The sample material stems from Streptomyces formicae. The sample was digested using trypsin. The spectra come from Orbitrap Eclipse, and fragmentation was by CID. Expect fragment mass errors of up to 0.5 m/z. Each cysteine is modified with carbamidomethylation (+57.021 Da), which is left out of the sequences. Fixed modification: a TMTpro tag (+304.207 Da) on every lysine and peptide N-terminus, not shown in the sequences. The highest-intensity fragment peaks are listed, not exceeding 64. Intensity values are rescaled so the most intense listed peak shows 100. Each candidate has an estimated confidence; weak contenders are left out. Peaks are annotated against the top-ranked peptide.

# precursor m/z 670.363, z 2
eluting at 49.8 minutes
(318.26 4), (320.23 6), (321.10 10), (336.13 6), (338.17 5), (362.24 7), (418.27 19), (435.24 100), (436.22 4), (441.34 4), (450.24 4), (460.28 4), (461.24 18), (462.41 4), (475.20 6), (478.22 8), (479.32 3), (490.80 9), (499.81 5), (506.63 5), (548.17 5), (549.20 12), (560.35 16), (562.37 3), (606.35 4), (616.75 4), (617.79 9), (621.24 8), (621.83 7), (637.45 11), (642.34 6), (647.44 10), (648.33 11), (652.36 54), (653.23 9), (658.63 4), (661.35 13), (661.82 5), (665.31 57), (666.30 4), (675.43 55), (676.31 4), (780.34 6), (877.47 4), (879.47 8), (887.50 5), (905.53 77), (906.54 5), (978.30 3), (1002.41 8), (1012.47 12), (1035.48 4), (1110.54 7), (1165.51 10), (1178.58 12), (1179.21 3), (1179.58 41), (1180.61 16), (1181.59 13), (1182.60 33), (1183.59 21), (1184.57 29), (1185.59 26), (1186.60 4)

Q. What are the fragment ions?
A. y3 at 435.24 | b6 at 905.53 | y5 at 665.31 | b4 at 675.43 | y3-NH3 at 418.27 | b2 at 461.24 | b3 at 560.35 | precursor-H2O 2+ at 661.35 | y5-NH3 at 648.33 | b8 at 1165.51 | y2-NH3 at 321.10 | y7 at 879.47 | b7 at 1002.41 | b1 at 362.24 | y2-H2O at 320.23 | y6 at 780.34 | b6-H2O at 887.50 | y2 at 338.17 | b6 isotope at 906.54 | a6 at 877.47 | y3 isotope at 436.22 | b4 isotope at 676.31 | y5 isotope at 666.30 | b2 isotope at 462.41

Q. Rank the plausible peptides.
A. GVVDTEPYR (99%)